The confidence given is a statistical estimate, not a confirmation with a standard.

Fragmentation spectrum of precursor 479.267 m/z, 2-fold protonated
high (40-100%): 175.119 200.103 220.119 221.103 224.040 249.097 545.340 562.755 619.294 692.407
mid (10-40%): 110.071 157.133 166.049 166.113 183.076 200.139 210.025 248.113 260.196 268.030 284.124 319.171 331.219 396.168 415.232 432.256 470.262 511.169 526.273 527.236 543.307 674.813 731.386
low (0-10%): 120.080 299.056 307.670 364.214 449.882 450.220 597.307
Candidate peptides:
- QHFLLGSR 0.99
Mods: none | Formula: C43H68N14O11 | Calculated mass: 956.5192 Da | Cleavages seen: 6 of 7 | Residues whose order the peaks leave open: G6-S7
What each peak is: 692.407 y6, 249.097 b2-NH3, 545.340 y5, 175.119 y1, 248.113 b2-H2O, 432.256 y4, 396.168 b3-NH3, 319.171 y3, 415.232 y7++, 470.262 parent-H2O++, 110.071 imm. H, 526.273 b4, 120.080 imm. F

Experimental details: The digestion used trypsin. Spectra from Q Exactive HF.